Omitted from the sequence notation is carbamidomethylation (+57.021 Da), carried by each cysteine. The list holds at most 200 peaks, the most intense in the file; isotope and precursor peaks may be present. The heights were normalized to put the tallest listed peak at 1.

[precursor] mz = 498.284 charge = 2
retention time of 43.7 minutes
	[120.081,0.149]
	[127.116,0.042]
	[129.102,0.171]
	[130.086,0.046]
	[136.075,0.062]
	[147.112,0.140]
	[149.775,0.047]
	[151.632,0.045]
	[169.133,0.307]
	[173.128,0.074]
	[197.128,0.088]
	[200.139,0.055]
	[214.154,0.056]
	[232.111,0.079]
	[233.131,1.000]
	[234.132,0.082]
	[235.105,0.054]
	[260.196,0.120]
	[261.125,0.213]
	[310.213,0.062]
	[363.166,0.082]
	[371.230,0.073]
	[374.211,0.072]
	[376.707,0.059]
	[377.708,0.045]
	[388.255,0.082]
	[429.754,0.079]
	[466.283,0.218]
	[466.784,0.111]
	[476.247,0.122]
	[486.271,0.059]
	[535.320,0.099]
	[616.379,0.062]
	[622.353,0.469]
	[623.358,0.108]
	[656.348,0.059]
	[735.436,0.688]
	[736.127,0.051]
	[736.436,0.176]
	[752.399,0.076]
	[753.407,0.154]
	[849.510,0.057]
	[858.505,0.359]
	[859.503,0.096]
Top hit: M(ox)IISFQLK
Conf.: 0.99
Chemical formula: C46H78N10O12S | Monoisotopic mass: 994.5521 Da | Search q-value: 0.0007 | Source protein: GATA-type domain-containing protein (lin-66, O62020) | Residues: 124-131 | Measured neutral mass: 994.553 Da | Order taken from the database: M1-I2
What each peak is:
- a2+, 233.131
- y6+, 735.436
- y5+, 622.353
- precursor-CH4SO++, 466.283
- b2+, 261.125
- y6+ iso1, 736.436
- y1-H2O+, 129.102
- F immonium, 120.081
- y1+, 147.112
- internal-ISFQ, 476.247
- y2+, 260.196
- precursor-CH4SO++ iso1, 466.784
- y5+ iso1, 623.358
- y4+, 535.320
- b2-CH4SO+, 197.128
- y3+, 388.255
- a2+ iso1, 234.132
- internal-SFQ, 363.166
- y3-NH3+, 371.230
- b3+, 374.211
- b3-CH4SO+, 310.213
- internal-SF, 235.105
- y1-NH3+, 130.086

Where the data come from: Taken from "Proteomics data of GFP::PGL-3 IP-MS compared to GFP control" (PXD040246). Organism(s): Caenorhabditis elegans. Recorded for this sample: material: embryos; treatment: heat stress (26 °C); extract: GFP-Trap immunoprecipitation. Digestion: trypsin. The spectra come from Orbitrap Exploris 480, and fragmentation was by HCD.